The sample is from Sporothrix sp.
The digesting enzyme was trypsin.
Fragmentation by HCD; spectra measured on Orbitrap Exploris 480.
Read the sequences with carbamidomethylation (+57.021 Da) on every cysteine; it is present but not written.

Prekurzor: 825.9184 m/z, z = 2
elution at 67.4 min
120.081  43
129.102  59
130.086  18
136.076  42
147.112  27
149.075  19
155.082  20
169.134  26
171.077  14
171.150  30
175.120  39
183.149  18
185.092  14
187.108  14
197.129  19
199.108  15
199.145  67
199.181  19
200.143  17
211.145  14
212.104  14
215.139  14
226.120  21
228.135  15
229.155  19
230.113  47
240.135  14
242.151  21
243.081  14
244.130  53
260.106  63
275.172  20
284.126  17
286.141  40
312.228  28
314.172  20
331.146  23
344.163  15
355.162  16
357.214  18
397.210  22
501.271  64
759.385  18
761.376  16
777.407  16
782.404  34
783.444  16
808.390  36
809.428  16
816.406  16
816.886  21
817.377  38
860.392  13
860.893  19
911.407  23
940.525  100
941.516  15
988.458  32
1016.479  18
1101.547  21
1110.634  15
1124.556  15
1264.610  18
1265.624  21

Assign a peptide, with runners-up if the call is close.
MQAPVM[Oxidation]SLYLPEQK (prob. 99%)

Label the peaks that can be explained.
129.102 -> y1-18, 130.086 -> y1-17, 136.076 -> Imm-Y, 147.112 -> y1, 243.081 -> b2-17, 260.106 -> b2, 275.172 -> y2, 331.146 -> b3, 501.271 -> y4, 777.407 -> y6, 1124.556 -> y9

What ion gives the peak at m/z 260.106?
At m/z 260.106: b2, corresponding to the first 2 residues (MQ), charge 1+.